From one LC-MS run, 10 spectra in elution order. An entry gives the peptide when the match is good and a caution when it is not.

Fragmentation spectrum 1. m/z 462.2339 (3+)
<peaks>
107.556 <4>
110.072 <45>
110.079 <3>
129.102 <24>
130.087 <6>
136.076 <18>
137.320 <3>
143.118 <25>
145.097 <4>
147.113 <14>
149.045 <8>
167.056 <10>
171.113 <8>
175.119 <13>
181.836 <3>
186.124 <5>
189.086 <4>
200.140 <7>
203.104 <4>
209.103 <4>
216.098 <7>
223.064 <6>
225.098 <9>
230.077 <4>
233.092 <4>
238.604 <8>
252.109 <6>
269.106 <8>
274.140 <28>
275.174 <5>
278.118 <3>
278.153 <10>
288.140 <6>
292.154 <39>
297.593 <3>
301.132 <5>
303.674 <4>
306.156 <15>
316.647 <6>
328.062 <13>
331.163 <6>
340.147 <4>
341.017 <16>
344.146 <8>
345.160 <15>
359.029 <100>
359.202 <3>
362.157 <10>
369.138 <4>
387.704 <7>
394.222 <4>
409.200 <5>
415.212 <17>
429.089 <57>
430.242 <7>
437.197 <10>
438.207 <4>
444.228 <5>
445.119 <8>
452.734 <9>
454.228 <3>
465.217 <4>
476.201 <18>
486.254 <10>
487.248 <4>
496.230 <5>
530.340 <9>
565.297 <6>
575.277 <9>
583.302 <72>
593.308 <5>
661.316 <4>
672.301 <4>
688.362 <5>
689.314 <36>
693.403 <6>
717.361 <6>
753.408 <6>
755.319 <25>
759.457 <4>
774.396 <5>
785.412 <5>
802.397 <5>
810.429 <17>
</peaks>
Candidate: SHHNVGGLPAHMK, secure, 99%
Explained intensity: 43%
Fragment assignments: 110.072 = immonium H | 129.102 = y1-H2O | 130.087 = y1-NH3 | 147.113 = y1 | 225.098 = b2 | 238.604 = b4(2+) | 278.153 = y2 | 288.140 = b5(2+) | 292.154 = y5(2+) | 306.156 = int(PAH) | 316.647 = b6(2+) | 340.147 = int(AHM) | 344.146 = b3-H2O | 345.160 = b7(2+) | 362.157 = b3 | 415.212 = y3 | 437.197 = int(PAHM) | 476.201 = b4 | 486.254 = y4 | 583.302 = y5 | 661.316 = a7 | 689.314 = b7 | 753.408 = y7 | 774.396 = a8 | 802.397 = b8 | 810.429 = y8

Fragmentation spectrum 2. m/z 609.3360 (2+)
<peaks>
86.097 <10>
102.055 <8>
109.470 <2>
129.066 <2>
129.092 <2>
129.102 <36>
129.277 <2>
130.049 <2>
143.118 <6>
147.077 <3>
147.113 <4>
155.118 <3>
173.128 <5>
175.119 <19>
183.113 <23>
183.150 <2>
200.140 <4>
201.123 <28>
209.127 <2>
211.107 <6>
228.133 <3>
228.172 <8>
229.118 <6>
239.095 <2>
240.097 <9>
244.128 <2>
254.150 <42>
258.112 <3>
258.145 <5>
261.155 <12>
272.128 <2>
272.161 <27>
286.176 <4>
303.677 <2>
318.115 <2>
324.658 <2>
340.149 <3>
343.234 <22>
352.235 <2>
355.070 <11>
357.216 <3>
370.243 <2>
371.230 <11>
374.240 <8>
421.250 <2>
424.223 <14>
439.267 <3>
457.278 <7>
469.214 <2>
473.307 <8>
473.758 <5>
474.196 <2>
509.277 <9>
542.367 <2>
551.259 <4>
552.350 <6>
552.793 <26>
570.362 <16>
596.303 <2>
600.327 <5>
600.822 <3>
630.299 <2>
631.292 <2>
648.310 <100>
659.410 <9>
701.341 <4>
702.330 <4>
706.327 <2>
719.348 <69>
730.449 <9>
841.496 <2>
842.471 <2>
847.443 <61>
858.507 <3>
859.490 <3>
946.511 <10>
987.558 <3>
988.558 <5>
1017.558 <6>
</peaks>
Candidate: ISAVKAPGFGDR, secure, 99%
Explained intensity: 71%
Fragment assignments: 86.097 = immonium L/I | 173.128 = a2 | 175.119 = y1 | 183.113 = b2-H2O | 200.140 = int(KA) | 201.123 = b2 | 228.172 = int(VK) | 254.150 = b3-H2O | 258.145 = int(SAV) | 272.161 = b3 | 324.658 = y6(2+) | 343.234 = a4 | 370.243 = int(AVKA) | 371.230 = b4 | 424.223 = y8(2+) | 473.758 = y9(2+) | 474.196 = int(PGFGD) | 509.277 = y10(2+) | 542.367 = a6 | 551.259 = y5 | 552.350 = b6-H2O | 552.793 = y11(2+) | 570.362 = b6 | 600.327 = p-H2O(2+) | 600.822 = p-NH3(2+) | 630.299 = y6-H2O | 648.310 = y6 | 701.341 = y7-H2O | 719.348 = y7 | 847.443 = y8 | 946.511 = y9

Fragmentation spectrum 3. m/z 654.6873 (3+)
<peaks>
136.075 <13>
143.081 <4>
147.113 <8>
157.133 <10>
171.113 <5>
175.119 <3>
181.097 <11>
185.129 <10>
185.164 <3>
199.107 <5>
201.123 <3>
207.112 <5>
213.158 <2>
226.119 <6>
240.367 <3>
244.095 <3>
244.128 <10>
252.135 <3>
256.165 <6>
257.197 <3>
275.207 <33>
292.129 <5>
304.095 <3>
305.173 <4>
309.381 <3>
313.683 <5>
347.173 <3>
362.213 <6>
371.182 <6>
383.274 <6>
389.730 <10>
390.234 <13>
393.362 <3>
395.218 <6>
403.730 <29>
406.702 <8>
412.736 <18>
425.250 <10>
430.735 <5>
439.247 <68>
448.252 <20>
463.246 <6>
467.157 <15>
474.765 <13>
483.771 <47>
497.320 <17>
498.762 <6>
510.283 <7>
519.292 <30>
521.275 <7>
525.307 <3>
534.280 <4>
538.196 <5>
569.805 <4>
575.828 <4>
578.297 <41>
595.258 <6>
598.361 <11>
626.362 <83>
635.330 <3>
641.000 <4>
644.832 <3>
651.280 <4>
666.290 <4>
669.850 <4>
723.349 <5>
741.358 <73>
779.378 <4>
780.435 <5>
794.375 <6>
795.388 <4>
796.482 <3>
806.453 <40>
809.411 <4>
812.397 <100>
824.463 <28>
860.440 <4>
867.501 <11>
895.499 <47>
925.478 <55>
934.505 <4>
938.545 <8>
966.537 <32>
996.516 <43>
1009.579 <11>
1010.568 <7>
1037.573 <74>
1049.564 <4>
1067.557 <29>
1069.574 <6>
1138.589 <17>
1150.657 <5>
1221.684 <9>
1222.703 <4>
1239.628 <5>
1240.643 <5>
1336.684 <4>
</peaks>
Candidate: RIINEPTAAALAYGMDKK, secure, 99%
Explained intensity: 87%
Fragment assignments: 136.075 = immonium Y | 143.081 = int(AA) | 147.113 = y1 | 157.133 = int(AL-CO) | 171.113 = int(PT-CO) | 181.097 = int(PT-H2O) | 185.129 = int(AL) | 199.107 = int(PT) | 244.128 = int(DK) | 252.135 = y4-H2O(2+) | 256.165 = int(AAL) | 257.197 = y2-H2O | 275.207 = y2 | 292.129 = int(AYG) | 304.095 = int(GMD) | 305.173 = b5-NH3(2+) | 313.683 = b5(2+) | 362.213 = b6(2+) | 371.182 = y6(2+) | 383.274 = b3 | 390.234 = y3 | 403.730 = b7-H2O(2+) | 406.702 = y7(2+) | 412.736 = b7(2+) | 439.247 = b8-H2O(2+) | 448.252 = b8(2+) | 463.246 = y8(2+) | 467.157 = int(YGMD) | 474.765 = b9-H2O(2+) | 483.771 = b9(2+) | 497.320 = b4 | 498.762 = y9(2+) | 510.283 = b10-H2O(2+) | 519.292 = b10(2+) | 521.275 = y4 | 534.280 = y10(2+) | 569.805 = y11(2+) | 575.828 = b11(2+) | 578.297 = y5 | 626.362 = b5 | 723.349 = y6-H2O | 741.358 = y6 | 806.453 = b7-H2O | 812.397 = y7 | 824.463 = b7 | 867.501 = a8 | 895.499 = b8 | 925.478 = y8 | 938.545 = a9 | 966.537 = b9 | 996.516 = y9 | 1009.579 = a10 | 1037.573 = b10 | 1067.557 = y10 | 1138.589 = y11 | 1150.657 = b11 | 1221.684 = b12 | 1239.628 = y12 | 1336.684 = y13

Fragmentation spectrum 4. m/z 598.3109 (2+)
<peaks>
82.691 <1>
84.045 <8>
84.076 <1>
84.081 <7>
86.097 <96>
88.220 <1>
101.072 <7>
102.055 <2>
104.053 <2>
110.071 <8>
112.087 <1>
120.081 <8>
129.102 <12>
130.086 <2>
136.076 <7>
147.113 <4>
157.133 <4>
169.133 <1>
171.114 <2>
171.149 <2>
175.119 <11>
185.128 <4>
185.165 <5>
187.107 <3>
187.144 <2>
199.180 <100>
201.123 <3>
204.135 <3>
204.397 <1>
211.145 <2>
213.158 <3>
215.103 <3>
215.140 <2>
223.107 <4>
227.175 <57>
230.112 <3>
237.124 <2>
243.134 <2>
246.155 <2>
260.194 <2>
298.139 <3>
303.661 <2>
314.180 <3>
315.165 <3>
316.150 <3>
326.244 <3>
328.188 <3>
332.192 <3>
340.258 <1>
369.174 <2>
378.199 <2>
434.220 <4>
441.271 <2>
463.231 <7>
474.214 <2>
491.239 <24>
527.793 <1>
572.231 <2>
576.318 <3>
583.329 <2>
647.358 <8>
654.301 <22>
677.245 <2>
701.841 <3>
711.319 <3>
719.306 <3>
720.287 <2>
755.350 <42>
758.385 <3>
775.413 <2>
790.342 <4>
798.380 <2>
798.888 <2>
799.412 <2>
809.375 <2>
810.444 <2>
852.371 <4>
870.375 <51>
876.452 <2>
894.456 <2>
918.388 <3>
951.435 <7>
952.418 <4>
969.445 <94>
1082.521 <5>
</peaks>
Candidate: IIVDTYGGMAR, secure, 99%
Explained intensity: 76%
Fragment assignments: 86.097 = immonium L/I | 104.053 = immonium M | 112.087 = immonium R-NH3 | 136.076 = immonium Y | 175.119 = y1 | 185.165 = int(IV-CO) | 187.107 = int(VD-CO) | 199.180 = a2 | 213.158 = int(IV) | 215.103 = int(VD) | 227.175 = b2 | 246.155 = y2 | 298.139 = int(VDT-H2O) | 316.150 = int(VDT) | 326.244 = b3 | 328.188 = int(IVD) | 369.174 = y7-H2O(2+) | 434.220 = y4 | 441.271 = b4 | 474.214 = y5-NH3 | 491.239 = y5 | 654.301 = y6 | 755.350 = y7 | 852.371 = y8-H2O | 870.375 = y8 | 951.435 = y9-H2O | 952.418 = y9-NH3 | 969.445 = y9 | 1082.521 = y10

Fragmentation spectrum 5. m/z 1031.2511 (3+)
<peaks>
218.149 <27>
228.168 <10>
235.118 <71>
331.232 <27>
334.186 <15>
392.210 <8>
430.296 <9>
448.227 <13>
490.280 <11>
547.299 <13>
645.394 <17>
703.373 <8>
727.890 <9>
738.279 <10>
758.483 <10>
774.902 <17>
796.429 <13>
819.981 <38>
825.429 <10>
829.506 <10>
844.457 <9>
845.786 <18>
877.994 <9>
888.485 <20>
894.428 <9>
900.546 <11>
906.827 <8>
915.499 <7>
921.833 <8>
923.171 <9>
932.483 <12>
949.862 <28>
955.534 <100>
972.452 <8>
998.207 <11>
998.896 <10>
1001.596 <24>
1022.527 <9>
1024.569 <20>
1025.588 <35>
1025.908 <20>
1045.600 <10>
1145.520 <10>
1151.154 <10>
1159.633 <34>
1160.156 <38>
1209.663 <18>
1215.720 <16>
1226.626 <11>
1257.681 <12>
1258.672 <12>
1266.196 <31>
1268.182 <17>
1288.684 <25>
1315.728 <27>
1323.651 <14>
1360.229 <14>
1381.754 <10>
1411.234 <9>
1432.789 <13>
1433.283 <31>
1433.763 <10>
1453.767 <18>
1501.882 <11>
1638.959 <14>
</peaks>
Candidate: VKPHVNVGTIGHVDHGKTTLTAAITNVLAK, secure, 99%
Explained intensity: 46%
Fragment assignments: 218.149 = y2 | 228.168 = b2 | 331.232 = y3 | 334.186 = int(PHV) | 430.296 = y4 | 448.227 = int(PHVN) | 547.299 = int(PHVNV) | 645.394 = y6 | 758.483 = y7 | 819.981 = y16(2+) | 829.506 = y8 | 888.485 = b17(2+) | 900.546 = y9 | 915.499 = b9-NH3 | 923.171 = y27(3+) | 1001.596 = y10 | 1025.588 = p-NH3(3+) | 1045.600 = b10 | 1151.154 = y23-NH3(2+) | 1159.633 = y23(2+) | 1215.720 = y12 | 1257.681 = y25-NH3(2+) | 1266.196 = y25(2+) | 1315.728 = y26(2+) | 1432.789 = y28(2+) | 1433.283 = y28(2+)+i | 1453.767 = b14 | 1501.882 = y15 | 1638.959 = y16

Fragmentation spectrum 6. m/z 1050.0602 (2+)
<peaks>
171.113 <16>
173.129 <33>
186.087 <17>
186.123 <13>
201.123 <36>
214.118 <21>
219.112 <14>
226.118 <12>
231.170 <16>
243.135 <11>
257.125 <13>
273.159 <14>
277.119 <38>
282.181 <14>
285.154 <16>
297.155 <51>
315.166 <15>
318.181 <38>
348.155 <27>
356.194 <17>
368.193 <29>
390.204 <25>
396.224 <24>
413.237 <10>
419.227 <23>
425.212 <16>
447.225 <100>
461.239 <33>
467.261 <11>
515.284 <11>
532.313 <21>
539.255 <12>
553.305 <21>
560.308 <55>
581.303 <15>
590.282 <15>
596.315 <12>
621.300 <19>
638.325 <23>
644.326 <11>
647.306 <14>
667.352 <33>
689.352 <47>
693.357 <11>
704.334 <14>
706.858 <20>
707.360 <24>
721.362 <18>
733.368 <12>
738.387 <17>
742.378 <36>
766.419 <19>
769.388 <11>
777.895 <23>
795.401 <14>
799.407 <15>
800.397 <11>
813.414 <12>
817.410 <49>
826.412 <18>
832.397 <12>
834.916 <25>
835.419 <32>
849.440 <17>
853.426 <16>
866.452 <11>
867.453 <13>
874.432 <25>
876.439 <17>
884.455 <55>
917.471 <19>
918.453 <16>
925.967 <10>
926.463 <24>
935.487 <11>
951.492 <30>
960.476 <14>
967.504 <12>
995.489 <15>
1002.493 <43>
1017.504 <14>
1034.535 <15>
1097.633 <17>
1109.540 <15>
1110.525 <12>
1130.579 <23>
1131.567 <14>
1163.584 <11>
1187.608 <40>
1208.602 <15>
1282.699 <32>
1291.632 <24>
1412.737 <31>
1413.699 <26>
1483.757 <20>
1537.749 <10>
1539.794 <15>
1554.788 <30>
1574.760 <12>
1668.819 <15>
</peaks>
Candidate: VAFEIEQGQKGPQAANVTVL, secure, 99%
Explained intensity: 66%
Fragment assignments: 171.113 = b2 | 173.129 = int(VT-CO) | 186.087 = int(QG) | 186.123 = int(KG) | 201.123 = int(VT) | 214.118 = int(NV) | 219.112 = int(AF) | 226.118 = int(PQ) | 231.170 = y2 | 243.135 = int(EI) | 257.125 = int(AAN) | 277.119 = int(FE) | 285.154 = int(ANV) | 297.155 = int(PQA) | 315.166 = int(NVT) | 318.181 = b3 | 348.155 = int(AFE) | 356.194 = int(AANV) | 368.193 = int(PQAA) | 390.204 = int(FEI) | 419.227 = a4 | 447.225 = b4 | 461.239 = int(AFEI) | 532.313 = a5 | 560.308 = b5 | 581.303 = int(PQAANV) | 689.352 = b6 | 706.858 = b13(2+) | 707.360 = b13(2+)+i | 733.368 = b14-H2O(2+) | 742.378 = b14(2+) | 769.388 = b15-NH3(2+) | 777.895 = b15(2+) | 799.407 = b7-H2O | 800.397 = b7-NH3 | 817.410 = b7 | 826.412 = b16-NH3(2+) | 834.916 = b16(2+) | 835.419 = b16(2+)+i | 874.432 = b8 | 884.455 = b17(2+) | 925.967 = b18-H2O(2+) | 926.463 = b18-NH3(2+) | 1002.493 = b9 | 1097.633 = y11 | 1130.579 = b10 | 1187.608 = b11 | 1282.699 = y13 | 1412.737 = b13 | 1483.757 = b14 | 1537.749 = b15-NH3 | 1539.794 = y15 | 1554.788 = b15 | 1668.819 = b16

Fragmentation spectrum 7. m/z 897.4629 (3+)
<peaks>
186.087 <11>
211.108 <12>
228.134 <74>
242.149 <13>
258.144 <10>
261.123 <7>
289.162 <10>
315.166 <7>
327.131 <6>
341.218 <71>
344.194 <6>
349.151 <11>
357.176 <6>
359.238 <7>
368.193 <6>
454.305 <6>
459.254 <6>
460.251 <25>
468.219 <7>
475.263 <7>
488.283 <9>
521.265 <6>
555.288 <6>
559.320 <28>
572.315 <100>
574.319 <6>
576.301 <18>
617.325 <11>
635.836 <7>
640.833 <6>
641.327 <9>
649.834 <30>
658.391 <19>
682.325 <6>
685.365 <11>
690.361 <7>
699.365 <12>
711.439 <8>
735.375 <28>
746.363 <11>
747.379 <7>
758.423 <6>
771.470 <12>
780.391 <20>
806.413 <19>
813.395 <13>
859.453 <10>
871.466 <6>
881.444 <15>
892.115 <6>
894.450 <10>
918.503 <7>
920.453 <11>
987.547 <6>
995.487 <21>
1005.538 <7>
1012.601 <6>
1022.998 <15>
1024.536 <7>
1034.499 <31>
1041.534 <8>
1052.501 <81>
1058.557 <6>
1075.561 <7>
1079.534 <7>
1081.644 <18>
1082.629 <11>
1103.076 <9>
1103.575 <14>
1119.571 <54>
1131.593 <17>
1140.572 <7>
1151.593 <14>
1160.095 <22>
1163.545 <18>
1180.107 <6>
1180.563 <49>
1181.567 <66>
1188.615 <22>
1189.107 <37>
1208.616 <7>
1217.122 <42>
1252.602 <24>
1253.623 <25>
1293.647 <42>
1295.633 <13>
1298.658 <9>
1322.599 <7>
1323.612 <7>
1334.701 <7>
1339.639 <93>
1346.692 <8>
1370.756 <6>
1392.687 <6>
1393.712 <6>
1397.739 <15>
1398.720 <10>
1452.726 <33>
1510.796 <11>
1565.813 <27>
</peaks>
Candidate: SGLGGGGGGGRPIQFVLQGNTYEELAR, secure, 99%
Explained intensity: 49%
Fragment assignments: 228.134 = int(GLG) | 258.144 = b3 | 315.166 = b4 | 341.218 = int(VLQ) | 359.238 = y3 | 468.219 = b7-H2O | 488.283 = y4 | 576.301 = b14(2+) | 617.325 = y5 | 640.833 = b15-H2O(2+) | 641.327 = b15-NH3(2+) | 649.834 = b15(2+) | 690.361 = b16-H2O(2+) | 699.365 = b16(2+) | 780.391 = y6 | 813.395 = b11 | 881.444 = y7 | 995.487 = y8 | 1005.538 = b13-H2O | 1034.499 = y9-H2O | 1052.501 = y9 | 1103.076 = y20(2+) | 1103.575 = y20(2+)+i | 1131.593 = y21(2+) | 1151.593 = b14 | 1160.095 = y22(2+) | 1163.545 = y10-NH3 | 1180.107 = y23-NH3(2+) | 1180.563 = y10 | 1181.567 = y10+i | 1188.615 = y23(2+) | 1189.107 = y23(2+)+i | 1208.616 = y24-NH3(2+) | 1217.122 = y24(2+) | 1293.647 = y11 | 1298.658 = b15 | 1397.739 = b16 | 1510.796 = b17

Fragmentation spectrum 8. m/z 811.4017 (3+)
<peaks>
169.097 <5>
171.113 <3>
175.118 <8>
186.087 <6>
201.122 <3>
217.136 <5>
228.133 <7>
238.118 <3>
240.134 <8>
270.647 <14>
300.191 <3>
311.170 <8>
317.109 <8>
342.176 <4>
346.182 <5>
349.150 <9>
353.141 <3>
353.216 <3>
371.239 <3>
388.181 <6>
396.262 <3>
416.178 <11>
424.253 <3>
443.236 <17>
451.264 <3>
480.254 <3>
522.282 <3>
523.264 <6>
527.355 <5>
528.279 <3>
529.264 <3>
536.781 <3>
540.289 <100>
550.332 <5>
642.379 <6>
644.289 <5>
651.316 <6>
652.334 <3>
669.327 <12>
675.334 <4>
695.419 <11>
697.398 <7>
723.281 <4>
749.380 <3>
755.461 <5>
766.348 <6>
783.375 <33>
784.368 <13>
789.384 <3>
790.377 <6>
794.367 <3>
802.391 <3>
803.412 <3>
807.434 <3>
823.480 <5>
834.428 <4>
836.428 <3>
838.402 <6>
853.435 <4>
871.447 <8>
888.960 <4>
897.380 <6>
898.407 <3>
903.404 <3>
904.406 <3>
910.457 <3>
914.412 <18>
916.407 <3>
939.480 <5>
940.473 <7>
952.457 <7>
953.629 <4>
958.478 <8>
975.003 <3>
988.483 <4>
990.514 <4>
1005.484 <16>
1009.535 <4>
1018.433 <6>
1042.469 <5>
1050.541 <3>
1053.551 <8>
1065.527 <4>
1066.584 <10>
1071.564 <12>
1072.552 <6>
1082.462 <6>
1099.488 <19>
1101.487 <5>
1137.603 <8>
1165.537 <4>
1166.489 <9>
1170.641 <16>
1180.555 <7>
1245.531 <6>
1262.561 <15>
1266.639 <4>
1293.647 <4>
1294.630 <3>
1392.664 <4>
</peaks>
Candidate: DSNVLDKVSLVYGQMNEPPGNR, favoured, 65%; else DSNVIDKVSLVYGQMNEPPGNR, outside chance, 30%
Fragment assignments, assuming the first: 175.118 = y1 | 186.087 = int(GQ) | 201.122 = int(SL) | 270.647 = y5(2+) | 300.191 = int(VSL) | 317.109 = b3 | 346.182 = y3 | 349.150 = int(YGQ) | 388.181 = a4 | 416.178 = b4 | 443.236 = y4 | 523.264 = y5-NH3 | 529.264 = b5 | 540.289 = y5 | 644.289 = b6 | 651.316 = y6-H2O | 669.327 = y6 | 766.348 = y7-NH3 | 783.375 = y7 | 853.435 = b8-H2O | 871.447 = b8 | 897.380 = y8-NH3 | 914.412 = y8 | 940.473 = b9-H2O | 952.457 = y17(2+) | 958.478 = b9 | 1042.469 = y9 | 1053.551 = b10-H2O | 1071.564 = b10 | 1082.462 = y10-NH3 | 1099.488 = y10 | 1170.641 = b11 | 1245.531 = y11-NH3 | 1262.561 = y11

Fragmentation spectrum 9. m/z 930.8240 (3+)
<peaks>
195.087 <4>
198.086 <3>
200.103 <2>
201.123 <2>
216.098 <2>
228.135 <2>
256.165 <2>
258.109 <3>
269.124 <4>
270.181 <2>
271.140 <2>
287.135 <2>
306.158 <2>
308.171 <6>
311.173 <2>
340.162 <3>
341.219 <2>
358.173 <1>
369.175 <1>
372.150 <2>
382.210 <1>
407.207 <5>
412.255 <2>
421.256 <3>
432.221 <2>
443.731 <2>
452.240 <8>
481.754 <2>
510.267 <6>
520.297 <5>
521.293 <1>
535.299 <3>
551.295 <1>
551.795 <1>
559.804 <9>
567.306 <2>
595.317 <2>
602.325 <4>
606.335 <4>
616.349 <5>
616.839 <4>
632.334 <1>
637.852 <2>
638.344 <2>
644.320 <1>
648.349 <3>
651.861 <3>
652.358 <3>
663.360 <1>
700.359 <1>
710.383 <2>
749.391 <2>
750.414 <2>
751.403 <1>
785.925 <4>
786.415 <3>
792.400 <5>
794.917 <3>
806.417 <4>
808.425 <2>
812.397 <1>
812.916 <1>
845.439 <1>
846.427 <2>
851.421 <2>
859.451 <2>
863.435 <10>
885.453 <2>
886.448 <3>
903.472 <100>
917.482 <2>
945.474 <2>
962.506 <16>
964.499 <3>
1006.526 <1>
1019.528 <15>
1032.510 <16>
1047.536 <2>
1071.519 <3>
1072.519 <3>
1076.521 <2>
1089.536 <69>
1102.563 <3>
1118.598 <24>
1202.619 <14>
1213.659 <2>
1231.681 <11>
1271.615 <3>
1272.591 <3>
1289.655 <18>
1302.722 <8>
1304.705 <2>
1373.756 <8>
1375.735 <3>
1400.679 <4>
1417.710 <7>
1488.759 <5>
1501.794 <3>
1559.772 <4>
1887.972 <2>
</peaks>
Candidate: GHLINAGEAVGVIAAQSIGEPGTQLTMR, uncertain, 50%; else GHIINAGEAVGVIAAQSIGEPGTQLTMR, uncertain, 50%
Fragment assignments, assuming the first: 195.087 = b2 | 198.086 = int(QS-H2O) | 200.103 = int(AQ) | 201.123 = int(SI) | 216.098 = int(QS) | 228.135 = int(IN) | 256.165 = int(VGV) | 258.109 = int(AGE) | 269.124 = int(AQS-H2O) | 270.181 = int(GVI) | 271.140 = int(AAQ) | 287.135 = int(AQS) | 306.158 = y2 | 308.171 = b3 | 341.219 = int(LIN) | 358.173 = int(AAQS) | 372.150 = int(NAGE) | 407.207 = y3 | 412.255 = int(LINA) | 421.256 = b4 | 432.221 = b9(2+) | 443.731 = y8-NH3(2+) | 452.240 = y8(2+) | 481.754 = b10(2+) | 510.267 = b11(2+) | 520.297 = y4 | 535.299 = b5 | 551.295 = b12-NH3(2+) | 551.795 = b12-NH3(2+)+i | 559.804 = b12(2+) | 606.335 = b6 | 616.349 = b13(2+) | 648.349 = y5 | 651.861 = b14(2+) | 652.358 = b14(2+)+i | 663.360 = b7 | 700.359 = y13-H2O(2+) | 749.391 = y6 | 751.403 = b16(2+) | 785.925 = b17-H2O(2+) | 786.415 = b17-NH3(2+) | 792.400 = b8 | 794.917 = b17(2+) | 806.417 = y7 | 845.439 = b9-H2O | 863.435 = b9 | 885.453 = y8-H2O | 886.448 = y8-NH3 | 903.472 = y8 | 945.474 = b10-NH3 | 962.506 = b10 | 1019.528 = b11 | 1032.510 = y9 | 1071.519 = y10-H2O | 1072.519 = y10-NH3 | 1089.536 = y10 | 1118.598 = b12 | 1202.619 = y11 | 1213.659 = b13-H2O | 1231.681 = b13 | 1289.655 = y12 | 1302.722 = b14 | 1373.756 = b15 | 1400.679 = y13-NH3 | 1417.710 = y13 | 1488.759 = y14 | 1501.794 = b16 | 1559.772 = y15 | 1887.972 = b20

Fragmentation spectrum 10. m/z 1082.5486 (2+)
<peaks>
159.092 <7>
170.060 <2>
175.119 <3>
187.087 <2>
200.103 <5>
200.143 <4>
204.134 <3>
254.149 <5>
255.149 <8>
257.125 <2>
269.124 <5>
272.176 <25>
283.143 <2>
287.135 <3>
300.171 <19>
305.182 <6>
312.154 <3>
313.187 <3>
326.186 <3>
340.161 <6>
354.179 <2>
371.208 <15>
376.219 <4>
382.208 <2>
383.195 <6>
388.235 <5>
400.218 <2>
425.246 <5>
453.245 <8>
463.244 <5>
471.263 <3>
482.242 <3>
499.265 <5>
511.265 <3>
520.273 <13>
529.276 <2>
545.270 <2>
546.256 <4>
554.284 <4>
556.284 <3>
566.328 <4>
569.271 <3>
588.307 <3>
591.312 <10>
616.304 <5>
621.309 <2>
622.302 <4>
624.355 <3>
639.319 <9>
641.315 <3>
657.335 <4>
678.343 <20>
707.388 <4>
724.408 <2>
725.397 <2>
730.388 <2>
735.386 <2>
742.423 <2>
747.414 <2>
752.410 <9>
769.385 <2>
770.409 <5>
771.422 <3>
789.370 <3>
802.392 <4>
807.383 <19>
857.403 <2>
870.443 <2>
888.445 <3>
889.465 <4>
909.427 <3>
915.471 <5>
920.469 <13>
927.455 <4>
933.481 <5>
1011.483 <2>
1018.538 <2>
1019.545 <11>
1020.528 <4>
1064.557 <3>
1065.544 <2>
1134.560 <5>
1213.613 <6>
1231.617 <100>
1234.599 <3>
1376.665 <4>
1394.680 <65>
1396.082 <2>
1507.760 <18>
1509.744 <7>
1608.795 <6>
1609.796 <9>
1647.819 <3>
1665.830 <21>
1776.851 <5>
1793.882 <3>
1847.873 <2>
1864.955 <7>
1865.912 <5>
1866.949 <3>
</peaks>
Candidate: WLAQGTIYPDVIESAGSATGK, secure, 99%
Explained intensity: 73%
Fragment assignments: 159.092 = immonium W | 200.103 = int(AQ) | 204.134 = y2 | 257.125 = int(AQG) | 269.124 = int(QGT-H2O) | 272.176 = a2 | 287.135 = int(QGT) | 300.171 = b2 | 305.182 = y3 | 312.154 = int(PDV) | 313.187 = int(LAQ) | 371.208 = b3 | 376.219 = y4 | 400.218 = int(QGTI) | 463.244 = y5 | 482.242 = b4-NH3 | 499.265 = b4 | 520.273 = y6 | 554.284 = int(PDVIE) | 556.284 = b5 | 591.312 = y7 | 616.304 = y13(2+) | 639.319 = b6-H2O | 641.315 = int(PDVIES) | 657.335 = b6 | 678.343 = y8 | 752.410 = b7-H2O | 789.370 = y9-H2O | 807.383 = y9 | 888.445 = y18-H2O(2+) | 915.471 = b8-H2O | 920.469 = y10 | 933.481 = b8 | 1019.545 = y11 | 1134.560 = y12 | 1213.613 = y13-H2O | 1231.617 = y13 | 1376.665 = y14-H2O | 1394.680 = y14 | 1507.760 = y15 | 1608.795 = y16 | 1609.796 = y16+i | 1647.819 = y17-H2O | 1665.830 = y17 | 1776.851 = y18-NH3 | 1793.882 = y18

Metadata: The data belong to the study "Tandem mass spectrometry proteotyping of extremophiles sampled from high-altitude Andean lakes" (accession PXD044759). Environmental isolates cultivated from high-altitude Andean lakes were identified by tandem mass spectrometry proteotyping and compared with 16S rRNA gene sequencing. This dataset holds the shotgun proteome of isolate SS13, a potential new genus related to Chromatiaceae/Alteromonadaceae, searched against a Rheinheimera pan-proteome and its own genome-derived database. Experimental condition: organism: unclassified Chromatiaceae bacterium; strain: isolate SS13; material: cells. Proteins were digested with trypsin. For these measurements the instrument was Q Exactive HF.